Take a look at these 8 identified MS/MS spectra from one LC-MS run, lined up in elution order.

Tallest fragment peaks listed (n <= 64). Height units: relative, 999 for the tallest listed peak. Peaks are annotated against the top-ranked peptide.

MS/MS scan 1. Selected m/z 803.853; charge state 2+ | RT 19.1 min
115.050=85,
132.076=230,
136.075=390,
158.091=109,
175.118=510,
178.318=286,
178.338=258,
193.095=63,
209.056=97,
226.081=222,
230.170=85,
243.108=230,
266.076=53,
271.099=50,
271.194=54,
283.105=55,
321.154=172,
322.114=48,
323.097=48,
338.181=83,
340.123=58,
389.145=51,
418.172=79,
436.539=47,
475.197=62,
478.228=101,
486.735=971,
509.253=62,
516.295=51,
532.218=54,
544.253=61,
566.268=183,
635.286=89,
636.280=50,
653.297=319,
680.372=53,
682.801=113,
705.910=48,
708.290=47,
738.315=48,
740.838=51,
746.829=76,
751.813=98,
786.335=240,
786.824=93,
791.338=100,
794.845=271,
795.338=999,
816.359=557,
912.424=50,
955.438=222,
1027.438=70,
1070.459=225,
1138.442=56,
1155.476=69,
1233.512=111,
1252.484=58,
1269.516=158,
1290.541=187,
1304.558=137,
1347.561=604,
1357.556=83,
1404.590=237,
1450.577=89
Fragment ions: {"y1": 175.118, "y2": 338.181, "y5": 566.268, "y6": 653.297, "y7": 816.359, "y8++": 486.735, "y9++": 544.253, "y12++": 682.801, "y13++": 746.829, "b2": 243.108, "b7": 791.338, "b11": 1155.476, "b12": 1269.516, "y1-NH3": 158.091, "y2-NH3": 321.154, "y6-H2O": 635.286, "y8-NH3": 955.438, "y9-NH3": 1070.459, "y10-NH3": 1233.512, "y11-NH3": 1290.541, "y12-NH3": 1347.561, "y13-NH3++": 738.315, "b2-NH3": 226.081, "b3-NH3": 283.105, "b4-NH3": 340.123, "b11-NH3": 1138.442, "b12-NH3": 1252.484, "precursor-H2O++": 794.845, "precursor-NH3++": 795.338, "int GG": 115.050, "imm. Y": 136.075}
Putative IDs:
  NQGGYDRYSGGNYR, probability 99%
Explained intensity: 70% | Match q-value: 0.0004 | Precursor neutral mass: 1605.691 Da | Order not fixed by the main ion series: G3-Y5

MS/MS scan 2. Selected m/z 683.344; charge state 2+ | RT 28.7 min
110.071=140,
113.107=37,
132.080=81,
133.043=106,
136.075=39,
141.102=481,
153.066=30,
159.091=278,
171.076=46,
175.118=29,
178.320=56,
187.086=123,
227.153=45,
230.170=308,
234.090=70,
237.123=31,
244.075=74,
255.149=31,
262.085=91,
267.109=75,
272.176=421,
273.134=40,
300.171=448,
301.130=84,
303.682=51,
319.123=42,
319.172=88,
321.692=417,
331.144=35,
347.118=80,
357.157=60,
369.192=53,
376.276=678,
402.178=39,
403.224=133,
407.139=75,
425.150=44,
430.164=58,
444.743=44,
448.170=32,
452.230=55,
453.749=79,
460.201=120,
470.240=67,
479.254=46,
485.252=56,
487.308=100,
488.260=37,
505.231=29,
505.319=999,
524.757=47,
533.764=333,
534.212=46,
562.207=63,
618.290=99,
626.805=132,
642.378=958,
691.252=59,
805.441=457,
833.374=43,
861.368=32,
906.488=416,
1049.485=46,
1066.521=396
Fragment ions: {"y1": 376.276, "y2": 505.319, "y3": 642.378, "y4": 805.441, "y4++": 403.224, "y5": 906.488, "y5++": 453.749, "y6": 1066.521, "y6++": 533.764, "y7++": 626.805, "b2": 300.171, "b3": 460.201, "b6": 861.368, "y2-H2O": 487.308, "y5-H2O++": 444.743, "y6-NH3": 1049.485, "y6-H2O++": 524.757, "y7-NH3++": 618.290, "a2": 272.176, "a6": 833.374, "int C(cam)T-CO": 234.090, "int C(cam)T-H2O": 244.075, "int C(cam)T": 262.085, "int HE": 267.109, "int YH-CO": 273.134, "int YH": 301.130, "int WC(cam)-CO": 319.123, "int WC(cam)": 347.118, "int TYH": 402.178, "int C(cam)TY-H2O": 407.139, "int C(cam)TY": 425.150, "int C(cam)TYH": 562.207, "imm. H": 110.071, "imm. C(cam)": 133.043, "imm. Y": 136.075, "imm. W": 159.091, "intact tag": 230.170}
Putative IDs:
  LWC(cam)TYHEK(tmt), probability 99%
Explained intensity: 78% | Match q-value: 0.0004 | Precursor neutral mass: 1364.673 Da | Order not fixed by the main ion series: none

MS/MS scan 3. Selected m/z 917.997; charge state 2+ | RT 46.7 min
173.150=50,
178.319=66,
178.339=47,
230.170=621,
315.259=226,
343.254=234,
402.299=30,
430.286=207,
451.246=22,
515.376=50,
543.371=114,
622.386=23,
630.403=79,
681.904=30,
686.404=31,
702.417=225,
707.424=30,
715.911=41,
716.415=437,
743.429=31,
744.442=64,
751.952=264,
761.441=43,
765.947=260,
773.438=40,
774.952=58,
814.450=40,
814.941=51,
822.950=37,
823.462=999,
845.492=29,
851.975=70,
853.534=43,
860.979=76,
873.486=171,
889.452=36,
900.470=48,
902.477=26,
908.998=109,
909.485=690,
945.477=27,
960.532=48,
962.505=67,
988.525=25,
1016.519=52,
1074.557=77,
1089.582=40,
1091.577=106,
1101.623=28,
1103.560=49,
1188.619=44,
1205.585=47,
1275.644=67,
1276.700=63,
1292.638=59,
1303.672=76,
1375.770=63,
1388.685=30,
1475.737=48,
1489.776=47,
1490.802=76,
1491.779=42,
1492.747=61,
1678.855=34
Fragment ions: {"y5": 761.441, "y7": 962.505, "y9": 1205.585, "y10": 1292.638, "y12": 1492.747, "b1": 343.254, "b2": 430.286, "b3": 543.371, "b4": 630.403, "b5": 744.442, "b6": 873.486, "b7": 960.532, "b8": 1074.557, "b9++": 716.415, "b10++": 765.947, "b11++": 823.462, "b12++": 851.975, "y7-NH3": 945.477, "y11-NH3": 1388.685, "y12-NH3": 1475.737, "b11-H2O++": 814.450, "b11-NH3++": 814.941, "a1": 315.259, "a3": 515.376, "a6": 845.492, "precursor-H2O++": 908.998, "precursor-NH3++": 909.485, "int NK(tmt)VN(deam)": 686.404, "intact tag": 230.170}
Putative IDs:
  (tmt)-ISLSNESNK(tmt)VN(deam)GN, probability 98%
Explained intensity: 71% | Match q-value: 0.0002 | Precursor neutral mass: 1833.979 Da | Order not fixed by the main ion series: none

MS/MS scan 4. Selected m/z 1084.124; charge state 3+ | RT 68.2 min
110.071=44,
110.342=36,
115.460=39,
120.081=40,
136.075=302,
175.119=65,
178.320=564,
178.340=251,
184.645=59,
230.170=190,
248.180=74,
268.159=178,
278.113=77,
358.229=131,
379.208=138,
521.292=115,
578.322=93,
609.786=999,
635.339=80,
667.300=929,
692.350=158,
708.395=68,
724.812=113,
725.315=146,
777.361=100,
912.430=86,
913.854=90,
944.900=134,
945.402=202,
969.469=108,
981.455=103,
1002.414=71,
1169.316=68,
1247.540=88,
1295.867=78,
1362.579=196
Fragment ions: {"y1": 175.119, "y3": 379.208, "y4++": 268.159, "y11++": 609.786, "y12++": 667.300, "y13++": 724.812, "y17++": 944.900, "y18++": 1002.414, "b2": 358.229, "b3": 521.292, "b4": 578.322, "b5": 635.339, "b6": 692.350, "b8": 912.430, "b9": 969.469, "b11": 1247.540, "b12": 1362.579, "y7-NH3": 777.361, "y9-NH3": 981.455, "int YGG": 278.113, "imm. F": 120.081, "imm. Y": 136.075, "intact tag": 230.170, "y13++ isotope": 725.315, "y17++ isotope": 945.402}
Putative IDs:
  (tmt)-GAYGGGYGGYDDYGGYN(deam)DGYGFGSDRFGR, probability 99%
Explained intensity: 78% | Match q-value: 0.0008 | Precursor neutral mass: 3249.350 Da | Order not fixed by the main ion series: G1-A2, Y7-G8, Y10-D11, Y13-Y16, G19-D25, F27-G28

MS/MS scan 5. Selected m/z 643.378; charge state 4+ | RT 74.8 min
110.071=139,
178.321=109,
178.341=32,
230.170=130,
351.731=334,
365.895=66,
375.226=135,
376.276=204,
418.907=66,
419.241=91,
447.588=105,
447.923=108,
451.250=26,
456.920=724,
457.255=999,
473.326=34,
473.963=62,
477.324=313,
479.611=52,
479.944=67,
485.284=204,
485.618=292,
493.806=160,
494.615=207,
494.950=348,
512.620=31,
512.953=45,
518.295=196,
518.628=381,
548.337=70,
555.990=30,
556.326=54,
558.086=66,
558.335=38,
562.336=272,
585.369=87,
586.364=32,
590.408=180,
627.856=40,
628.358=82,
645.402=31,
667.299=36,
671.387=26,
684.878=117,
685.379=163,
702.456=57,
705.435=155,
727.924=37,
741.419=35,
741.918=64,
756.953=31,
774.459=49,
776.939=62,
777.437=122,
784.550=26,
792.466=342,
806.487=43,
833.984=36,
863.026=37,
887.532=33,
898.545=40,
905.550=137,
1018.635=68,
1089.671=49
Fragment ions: {"y1": 376.276, "y2": 477.324, "y3": 590.408, "y4": 705.435, "y5": 792.466, "y6": 905.550, "y7": 1018.635, "y8": 1089.671, "b2": 702.456, "b2++": 351.731, "b6++": 493.806, "b7++": 562.336, "b7+++": 375.226, "b8++": 627.856, "b8+++": 418.907, "b9++": 684.878, "b9+++": 456.920, "b10++": 741.419, "b10+++": 494.615, "b11++": 776.939, "b11+++": 518.295, "b12+++": 555.990, "y5-H2O": 774.459, "imm. H": 110.071, "intact tag": 230.170, "b8+++ isotope": 419.241, "b9+++ isotope": 457.255, "b10+++ isotope": 494.950, "b12+++ isotope": 556.326, "b9++ isotope": 685.379}
Putative IDs:
  (tmt)-K(tmt)N(deam)GGLGHMNIALLSDLTK(tmt), probability 99%
Explained intensity: 70% | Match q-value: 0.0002 | Precursor neutral mass: 2569.483 Da | Order not fixed by the main ion series: K1-N2, G3-G6

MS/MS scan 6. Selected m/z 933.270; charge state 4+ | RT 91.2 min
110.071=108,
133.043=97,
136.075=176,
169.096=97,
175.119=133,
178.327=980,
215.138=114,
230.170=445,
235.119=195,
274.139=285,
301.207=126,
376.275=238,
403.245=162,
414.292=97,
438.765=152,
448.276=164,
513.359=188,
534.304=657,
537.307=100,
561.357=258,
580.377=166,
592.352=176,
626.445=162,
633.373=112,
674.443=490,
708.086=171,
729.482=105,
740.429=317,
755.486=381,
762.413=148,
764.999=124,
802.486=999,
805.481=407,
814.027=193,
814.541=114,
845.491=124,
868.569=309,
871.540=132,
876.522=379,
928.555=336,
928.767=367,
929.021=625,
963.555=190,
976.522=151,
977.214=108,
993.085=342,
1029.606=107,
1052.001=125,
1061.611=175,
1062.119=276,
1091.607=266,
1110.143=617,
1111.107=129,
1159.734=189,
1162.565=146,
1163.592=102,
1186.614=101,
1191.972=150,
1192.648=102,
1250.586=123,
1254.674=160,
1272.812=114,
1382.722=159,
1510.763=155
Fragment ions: {"y1": 376.275, "y3": 592.352, "y5": 802.486, "y6": 1159.734, "y6++": 580.377, "y7": 1272.812, "y11++": 814.027, "y12++": 871.540, "y13++": 928.555, "y14++": 993.085, "y15++": 1061.611, "y15+++": 708.086, "y16++": 1110.143, "y16+++": 740.429, "b1": 301.207, "b2": 448.276, "b3": 561.357, "b4": 674.443, "b5": 805.481, "b6": 876.522, "b7": 963.555, "b8": 1091.607, "b9": 1254.674, "b10": 1382.722, "b11": 1510.763, "b16++": 1052.001, "b22+++": 976.522, "y10-H2O++": 755.486, "b19-H2O++": 1163.592, "precursor-NH3++++": 928.767, "int PH": 235.119, "imm. H": 110.071, "imm. Y": 136.075, "intact tag": 230.170, "precursor-NH3++++ isotope": 929.021, "y15++ isotope": 1062.119}
Putative IDs:
  (tmt)-AFLLMASQYQQPHENDVAALLK(tmt)PISEK(tmt) at M+1, probability 98%
Explained intensity: 65% | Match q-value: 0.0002 | Precursor neutral mass: 3729.051 Da (M+1 peak) | Order not fixed by the main ion series: V17-L20, P23-I24, S25-E26

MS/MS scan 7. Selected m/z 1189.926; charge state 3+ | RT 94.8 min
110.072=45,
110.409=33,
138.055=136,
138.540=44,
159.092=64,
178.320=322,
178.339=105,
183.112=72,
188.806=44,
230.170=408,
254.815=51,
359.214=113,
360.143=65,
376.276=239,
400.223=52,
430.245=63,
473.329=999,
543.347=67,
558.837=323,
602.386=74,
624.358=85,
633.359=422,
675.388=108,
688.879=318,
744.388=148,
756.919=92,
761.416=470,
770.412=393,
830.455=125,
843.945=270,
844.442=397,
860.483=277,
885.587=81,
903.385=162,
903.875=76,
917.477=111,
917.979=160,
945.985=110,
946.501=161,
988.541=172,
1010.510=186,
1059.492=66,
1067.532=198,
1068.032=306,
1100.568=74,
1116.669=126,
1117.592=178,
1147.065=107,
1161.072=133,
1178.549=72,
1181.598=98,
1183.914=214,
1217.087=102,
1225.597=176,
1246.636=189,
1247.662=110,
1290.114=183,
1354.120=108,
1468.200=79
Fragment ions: {"y1": 376.276, "y2": 473.329, "y3": 633.359, "y4": 761.416, "y5": 860.483, "y6": 988.541, "y7": 1117.592, "y8": 1246.636, "b1": 359.214, "b2": 430.245, "b6": 1116.669, "b6++": 558.837, "b7++": 624.358, "b8++": 688.879, "b9++": 770.412, "b10++": 843.945, "b11++": 917.477, "b12++": 945.985, "b13++": 1010.510, "b14++": 1067.532, "y4-NH3": 744.388, "y7-NH3": 1100.568, "imm. W": 159.092, "intact tag": 230.170, "b10++ isotope": 844.442, "b11++ isotope": 917.979, "b14++ isotope": 1068.032}
Putative IDs:
  (tmt)-EALTK(tmt)DMEYFFGENWEEQVQC(cam)PK(tmt) at M+2, probability 95%
Explained intensity: 67% | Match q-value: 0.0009 | Precursor neutral mass: 3566.756 Da (M+2 peak) | Order not fixed by the main ion series: L3-D6

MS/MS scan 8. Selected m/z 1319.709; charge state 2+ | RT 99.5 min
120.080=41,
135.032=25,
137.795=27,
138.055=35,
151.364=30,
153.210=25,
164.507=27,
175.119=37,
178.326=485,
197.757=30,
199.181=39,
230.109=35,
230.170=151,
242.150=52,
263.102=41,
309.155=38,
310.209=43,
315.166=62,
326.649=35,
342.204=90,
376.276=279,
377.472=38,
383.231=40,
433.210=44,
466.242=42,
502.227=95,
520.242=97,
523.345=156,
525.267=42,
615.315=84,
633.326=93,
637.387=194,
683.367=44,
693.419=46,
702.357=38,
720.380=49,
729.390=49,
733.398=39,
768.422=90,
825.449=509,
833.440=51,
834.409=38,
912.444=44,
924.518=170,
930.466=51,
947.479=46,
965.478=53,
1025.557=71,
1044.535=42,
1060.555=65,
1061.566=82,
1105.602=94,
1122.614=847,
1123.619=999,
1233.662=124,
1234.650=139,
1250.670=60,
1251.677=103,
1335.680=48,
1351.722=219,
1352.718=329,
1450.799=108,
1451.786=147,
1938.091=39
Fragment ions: {"y1": 376.276, "y2": 523.345, "y3": 637.387, "y4": 768.422, "y5": 825.449, "y6": 924.518, "y7": 1025.557, "y8": 1122.614, "y9": 1250.670, "y10": 1351.722, "y11": 1450.799, "b3": 342.204, "b6": 633.326, "b8": 833.440, "b9": 947.479, "b10": 1060.555, "y8-NH3": 1105.602, "y9-NH3": 1233.662, "b6-H2O": 615.315, "b9-NH3": 930.466, "a2": 199.181, "int LQ": 242.150, "int DF": 263.102, "int LSN": 315.166, "int LDFG": 433.210, "imm. F": 120.080, "intact tag": 230.170, "b10 isotope": 1061.566, "y8 isotope": 1123.619, "y10 isotope": 1352.718}
Putative IDs:
  LLDFGSLSNLQVTQPTVGMNFK(tmt), probability 99%
Explained intensity: 71% | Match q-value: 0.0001 | Precursor neutral mass: 2637.403 Da | Order not fixed by the main ion series: L1-D3, F4-S6, L7-S8

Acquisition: Sample from Homo sapiens. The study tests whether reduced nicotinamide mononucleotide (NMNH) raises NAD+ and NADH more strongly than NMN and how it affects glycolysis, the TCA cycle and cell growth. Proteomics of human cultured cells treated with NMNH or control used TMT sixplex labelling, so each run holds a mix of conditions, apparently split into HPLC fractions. Digestion enzyme: trypsin. Tandem mass spectra were obtained on Orbitrap Fusion Lumos by means of HCD fragmentation.